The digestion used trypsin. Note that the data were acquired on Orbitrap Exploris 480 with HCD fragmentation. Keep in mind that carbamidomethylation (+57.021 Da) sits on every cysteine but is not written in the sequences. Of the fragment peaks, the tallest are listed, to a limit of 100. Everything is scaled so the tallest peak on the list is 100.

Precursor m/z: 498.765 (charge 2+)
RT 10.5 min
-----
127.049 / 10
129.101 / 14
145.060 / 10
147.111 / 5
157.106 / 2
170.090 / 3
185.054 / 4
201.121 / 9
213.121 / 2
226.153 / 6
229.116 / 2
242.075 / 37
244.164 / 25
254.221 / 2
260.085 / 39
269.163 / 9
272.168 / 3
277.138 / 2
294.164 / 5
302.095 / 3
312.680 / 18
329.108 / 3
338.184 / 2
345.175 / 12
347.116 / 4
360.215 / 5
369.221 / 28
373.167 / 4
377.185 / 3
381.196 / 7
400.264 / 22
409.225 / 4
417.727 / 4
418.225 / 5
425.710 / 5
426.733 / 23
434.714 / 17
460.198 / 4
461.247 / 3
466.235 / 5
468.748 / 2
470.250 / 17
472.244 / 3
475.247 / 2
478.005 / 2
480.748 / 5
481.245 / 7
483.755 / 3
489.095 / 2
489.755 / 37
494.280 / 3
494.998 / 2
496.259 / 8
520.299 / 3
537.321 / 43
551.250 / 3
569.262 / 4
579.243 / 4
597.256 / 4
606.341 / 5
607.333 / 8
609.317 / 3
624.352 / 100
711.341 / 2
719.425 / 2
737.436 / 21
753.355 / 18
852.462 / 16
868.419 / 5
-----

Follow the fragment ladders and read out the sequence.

The neutral mass of the precursor (m/z 498.765, 2+) is 995.515 Da.

Start at 19.018 (water plus a proton) and follow the y series from the C-terminus:
y1 147.111: +128.093 = K
y2 244.164: +97.053 = P
y3 400.264: +156.100 = R
y4 537.321: +137.057 = H
y5 624.352: +87.031 = S
y6 737.436: +113.084 = L/I
y7 852.462: +115.026 = D
Step from the final y ion to the whole peptide (MH+): 144.06 = possibly G + S (order not shown)

b fragments, read from the N-terminus, starting with one proton (1.007):
b2 145.060: +144.053 = possibly G + S (order not shown)
b3 260.085: +115.025 = D
b4 373.167: +113.082 = L/I
b5 460.198: +87.031 = S
b6 597.256: +137.058 = H
b7 753.355: +156.099 = R
The whole peptide (MH+ - H2O) lies 225.16 above the last b ion, matching possibly K + P (order not shown)

Combined: [144.053 Da]DLSHRPK. These steps give only the mass of each gap. Leu and Ile weigh the same, so both are written L.

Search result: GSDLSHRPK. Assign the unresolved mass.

144.053 Da is GS, whose residues add up to 144.053.
Peptide mass: 995.515 Da (calculated).

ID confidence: 99%
Fragment ions:
ion	m/z
b2-H2O	127.049
y1-H2O	129.101
b2	145.060
y1	147.111
internal LS	201.121
y2-H2O	226.153
internal DL	229.116
b3-H2O	242.075
y2	244.164
b3	260.085
y4^2	269.163
internal HR	294.164
y5^2	312.680
a4	345.175
y6-H2O^2	360.215
y6^2	369.221
b4	373.167
b7^2	377.185
internal SHR	381.196
y3	400.264
y7-H2O^2	417.727
y7-NH3^2	418.225
b8^2	425.710
y7^2	426.733
b5	460.198
y8-H2O^2	461.247
y8^2	470.250
parent-H2O^2	489.755
internal LSHR	494.280
y4-NH3	520.299
y4	537.321
a6	569.262
b6-H2O	579.243
b6	597.256
y5-H2O	606.341
y5	624.352
y6-H2O	719.425
y6	737.436
b7	753.355
y7	852.462